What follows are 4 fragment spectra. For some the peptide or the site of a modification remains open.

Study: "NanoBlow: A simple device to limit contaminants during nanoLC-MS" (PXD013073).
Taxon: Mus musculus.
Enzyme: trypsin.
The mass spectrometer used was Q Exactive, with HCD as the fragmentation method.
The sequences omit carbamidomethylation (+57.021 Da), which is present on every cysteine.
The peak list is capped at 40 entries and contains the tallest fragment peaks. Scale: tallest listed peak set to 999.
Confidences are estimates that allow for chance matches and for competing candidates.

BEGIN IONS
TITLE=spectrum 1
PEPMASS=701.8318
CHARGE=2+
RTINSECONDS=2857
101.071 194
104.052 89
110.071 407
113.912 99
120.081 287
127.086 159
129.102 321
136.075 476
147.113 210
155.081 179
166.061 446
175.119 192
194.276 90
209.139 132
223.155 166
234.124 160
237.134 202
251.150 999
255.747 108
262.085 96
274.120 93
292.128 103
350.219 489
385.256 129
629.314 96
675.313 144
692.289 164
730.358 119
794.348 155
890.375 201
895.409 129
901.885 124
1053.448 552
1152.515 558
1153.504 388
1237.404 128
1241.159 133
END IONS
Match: IHVYGYSMGYGR, 90%
Assigned peaks: y1+ (175.119), y8+ (890.375), y9+ (1053.448), y10+ (1152.515), b2+ (251.150), b3+ (350.219), b10-H2O+ (1153.504), a2+ (223.155), int HV-CO (209.139), int HV (237.134), imm. M (104.052), imm. H (110.071), imm. Y (136.075)

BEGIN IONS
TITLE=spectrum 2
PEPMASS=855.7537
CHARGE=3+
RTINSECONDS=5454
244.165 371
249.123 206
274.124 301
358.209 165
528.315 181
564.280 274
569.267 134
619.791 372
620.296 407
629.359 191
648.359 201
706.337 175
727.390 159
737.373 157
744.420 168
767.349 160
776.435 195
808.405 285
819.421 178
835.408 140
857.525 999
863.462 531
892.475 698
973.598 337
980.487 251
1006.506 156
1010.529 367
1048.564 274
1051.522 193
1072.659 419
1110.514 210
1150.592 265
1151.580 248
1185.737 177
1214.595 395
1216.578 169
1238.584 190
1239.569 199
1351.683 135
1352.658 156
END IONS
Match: TPGTWSHITEQIGM(ox)FSFTGLNPK, 99%
Assigned peaks: y2+ (244.165), y3+ (358.209), y5+ (528.315), y6+ (629.359), y7+ (776.435), y8+ (863.462), y9+ (1010.529), y11+ (1214.595), b7+ (767.349), b10+ (1110.514), b11+ (1238.584), b11++ (619.791), b12+ (1351.683), y11-CH4SO+ (1150.592), b11++ 13C (620.296)

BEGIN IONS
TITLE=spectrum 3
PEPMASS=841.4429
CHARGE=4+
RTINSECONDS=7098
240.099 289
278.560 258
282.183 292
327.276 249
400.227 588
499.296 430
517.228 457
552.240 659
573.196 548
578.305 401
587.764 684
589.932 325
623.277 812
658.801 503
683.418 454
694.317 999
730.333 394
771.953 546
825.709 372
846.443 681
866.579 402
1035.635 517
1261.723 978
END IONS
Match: TNSICDGAAAAAAAAAAASGFPLAPEPAALLAVPGAR, 60% or none of these, 40%
Assigned peaks: y4+ (400.227), y5+ (499.296), y7+ (683.418), y11+ (1035.635), y13+ (1261.723), y16++ (771.953), int PLA (282.183)

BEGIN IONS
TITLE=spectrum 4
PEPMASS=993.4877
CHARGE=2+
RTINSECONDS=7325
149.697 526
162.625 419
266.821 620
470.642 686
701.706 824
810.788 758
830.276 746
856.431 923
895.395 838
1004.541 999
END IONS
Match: MANHVLDNSGEWSLTRR, 40% or none of these, 60%
Assigned peaks: y8+ (1004.541), b8+ (895.395)